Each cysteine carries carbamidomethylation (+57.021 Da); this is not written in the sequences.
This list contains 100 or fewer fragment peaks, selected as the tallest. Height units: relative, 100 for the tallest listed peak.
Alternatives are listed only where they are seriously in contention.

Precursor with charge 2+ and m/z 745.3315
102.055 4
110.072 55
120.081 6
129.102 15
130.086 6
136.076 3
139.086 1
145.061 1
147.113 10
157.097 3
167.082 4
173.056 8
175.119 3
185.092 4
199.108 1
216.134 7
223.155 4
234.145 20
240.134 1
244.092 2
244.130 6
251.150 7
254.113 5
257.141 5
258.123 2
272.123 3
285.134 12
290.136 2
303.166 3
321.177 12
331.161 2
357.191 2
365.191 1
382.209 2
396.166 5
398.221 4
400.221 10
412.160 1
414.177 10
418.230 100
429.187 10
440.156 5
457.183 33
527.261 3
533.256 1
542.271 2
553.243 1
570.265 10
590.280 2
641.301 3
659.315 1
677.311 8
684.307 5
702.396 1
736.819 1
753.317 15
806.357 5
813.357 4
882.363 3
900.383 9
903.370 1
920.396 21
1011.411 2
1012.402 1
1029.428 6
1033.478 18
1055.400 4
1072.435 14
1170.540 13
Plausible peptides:
1. [+43.0058]-EFHLNESGDPSSK | strong
Mods: carbamylation on the N-terminus; Elemental formula: C62H92N18O25; Calculated monoisotopic mass: 1488.6481 Da; Backbone bonds with an ion: 12 of 12; Precursor neutral mass: 1488.648 Da; Residues whose order the peaks leave open: none
Fragment assignments:
102.055 → imm E
110.072 → imm H
120.081 → imm F
129.102 → y_1-H2O
130.086 → y_1-NH3
145.061 → a_1
147.113 → y_1
157.097 → int(PS-CO)
167.082 → int(PS-H2O)
173.056 → b_1
185.092 → int(PS)
216.134 → y_2-H2O
223.155 → int(HL-CO)
234.145 → y_2
244.092 → int(NE)
251.150 → int(HL)
254.113 → int(PSS-H2O)
257.141 → int(FH-CO)
272.123 → int(PSS)
285.134 → int(FH)
303.166 → y_3-H2O
321.177 → y_3
365.191 → int(HLN)
398.221 → int(FHL)
400.221 → y_4-H2O
418.230 → y_4
429.187 → a_3
457.183 → b_3
533.256 → y_5
542.271 → a_4
570.265 → b_4
590.280 → y_6
677.311 → y_7
684.307 → b_5
736.819 → prec-NH3²⁺
806.357 → y_8
813.357 → b_6
900.383 → b_7
903.370 → y_9-NH3
920.396 → y_9
1033.478 → y_10
1055.400 → b_9-NH3
1072.435 → b_9
1170.540 → y_11

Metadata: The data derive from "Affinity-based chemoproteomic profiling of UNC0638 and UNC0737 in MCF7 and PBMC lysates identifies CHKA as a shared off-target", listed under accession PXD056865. Species sampled: Homo sapiens. Conditions of this sample: strain: MCF7; material: whole cell lysate; extract: affinity pull-down on immobilised UNC0965 (biotinylated UNC0638). The sample was digested using trypsin. Instrument of acquisition: Q Exactive. Charge deconvolution was applied to those fragments whose charge was readable.